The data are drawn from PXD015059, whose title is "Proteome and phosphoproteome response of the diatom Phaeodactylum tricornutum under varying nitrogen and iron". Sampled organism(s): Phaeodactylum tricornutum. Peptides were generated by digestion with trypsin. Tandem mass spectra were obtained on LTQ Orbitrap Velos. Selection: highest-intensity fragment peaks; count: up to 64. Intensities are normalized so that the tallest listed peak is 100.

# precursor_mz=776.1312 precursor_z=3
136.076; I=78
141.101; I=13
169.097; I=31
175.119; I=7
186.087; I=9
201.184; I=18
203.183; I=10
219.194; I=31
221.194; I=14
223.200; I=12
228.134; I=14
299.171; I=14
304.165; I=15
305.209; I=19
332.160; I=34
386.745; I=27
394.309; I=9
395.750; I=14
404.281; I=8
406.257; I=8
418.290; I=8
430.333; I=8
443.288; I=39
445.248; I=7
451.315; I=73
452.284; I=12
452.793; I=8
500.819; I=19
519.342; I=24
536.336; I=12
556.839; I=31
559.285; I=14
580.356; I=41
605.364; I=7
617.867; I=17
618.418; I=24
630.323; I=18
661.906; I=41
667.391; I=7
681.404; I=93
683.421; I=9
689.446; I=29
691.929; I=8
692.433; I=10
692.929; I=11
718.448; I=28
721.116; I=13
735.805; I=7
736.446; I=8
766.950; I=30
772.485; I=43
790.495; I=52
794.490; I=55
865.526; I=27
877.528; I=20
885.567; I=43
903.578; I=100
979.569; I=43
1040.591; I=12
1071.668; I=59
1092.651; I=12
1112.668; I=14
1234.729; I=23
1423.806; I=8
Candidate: (+304.21)-TLVATLPAYLNALTEK(+304.21) [99%]
Modified residues: an iTRAQ 8-plex tag on the N-terminus and an iTRAQ 8-plex tag on K16; Elemental formula: C93[13C]14H180N24[15N]2O30; Matched intensity: 63%; Bonds covered: 13 of 15; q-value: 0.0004; Precursor neutral mass: 2325.372 Da; Residues whose order the peaks leave open: V3-A4, P7-A8
Ions assigned:
136.076; I=78 imm(Y)
141.101; I=13 internal PA-CO
169.097; I=31 internal PA
175.119; I=7 ?
186.087; I=9 internal NA
201.184; I=18 ?
203.183; I=10 ?
219.194; I=31 ?
221.194; I=14 ?
223.200; I=12 ?
228.134; I=14 internal LN
299.171; I=14 internal LNA
304.165; I=15 ?
305.209; I=19 cleaved tag
332.160; I=34 internal PAY
386.745; I=27 ?
394.309; I=9 ?
395.750; I=14 ?
404.281; I=8 ?
406.257; I=8 b1
418.290; I=8 ?
430.333; I=8 ?
443.288; I=39 ?
445.248; I=7 ?
451.315; I=73 y1
452.284; I=12 ?
452.793; I=8 ?
500.819; I=19 ?
519.342; I=24 b2
536.336; I=12 ?
556.839; I=31 ?
559.285; I=14 internal PAYLN
580.356; I=41 y2
605.364; I=7 ?
617.867; I=17 ?
618.418; I=24 ?
630.323; I=18 internal PAYLNA
661.906; I=41 ?
667.391; I=7 ?
681.404; I=93 y3
683.421; I=9 ?
689.446; I=29 b4
691.929; I=8 ?
692.433; I=10 ?
692.929; I=11 ?
718.448; I=28 ?
721.116; I=13 ?
735.805; I=7 ?
736.446; I=8 ?
766.950; I=30 ?
772.485; I=43 b5-H2O
790.495; I=52 b5
794.490; I=55 y4
865.526; I=27 y5
877.528; I=20 ?
885.567; I=43 b6-H2O
903.578; I=100 b6
979.569; I=43 y6
1040.591; I=12 ?
1071.668; I=59 b8
1092.651; I=12 y7
1112.668; I=14 ?
1234.729; I=23 b9
1423.806; I=8 y10